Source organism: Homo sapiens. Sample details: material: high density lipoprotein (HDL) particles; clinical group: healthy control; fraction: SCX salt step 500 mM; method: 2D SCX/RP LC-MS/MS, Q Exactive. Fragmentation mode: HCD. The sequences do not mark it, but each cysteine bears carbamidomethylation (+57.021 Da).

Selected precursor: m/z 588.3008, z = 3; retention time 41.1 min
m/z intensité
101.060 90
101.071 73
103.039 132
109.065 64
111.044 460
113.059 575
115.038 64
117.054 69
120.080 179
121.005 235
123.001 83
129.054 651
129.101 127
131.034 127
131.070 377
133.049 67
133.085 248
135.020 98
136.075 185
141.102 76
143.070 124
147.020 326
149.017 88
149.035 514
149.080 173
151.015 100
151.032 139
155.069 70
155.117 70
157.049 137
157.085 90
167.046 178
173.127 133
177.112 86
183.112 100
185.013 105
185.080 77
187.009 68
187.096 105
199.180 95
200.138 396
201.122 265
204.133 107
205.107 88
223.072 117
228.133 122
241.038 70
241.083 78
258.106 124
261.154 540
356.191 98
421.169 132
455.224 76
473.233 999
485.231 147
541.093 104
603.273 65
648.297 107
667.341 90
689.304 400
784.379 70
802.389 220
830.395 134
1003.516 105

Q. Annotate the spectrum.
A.
ion	m/z
y2	204.133
y3	261.154
y5	473.233
y7	689.304
y8	802.389
b2	228.133
b3	356.191
b4	485.231
b5	648.297
y5-H2O	455.224
y8-H2O	784.379
b7-H2O	830.395
a2	200.138
int. QEY	421.169
immonium Q	101.071
immonium Y	136.075

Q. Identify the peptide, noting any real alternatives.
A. NIQEYLSILTDPDGKG
Chance of being right: 0.99

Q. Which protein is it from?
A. Apolipoprotein B-100 (APOB, P04114), residues 4447 to 4462.

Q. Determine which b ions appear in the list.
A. b2, b3, b4 and b5.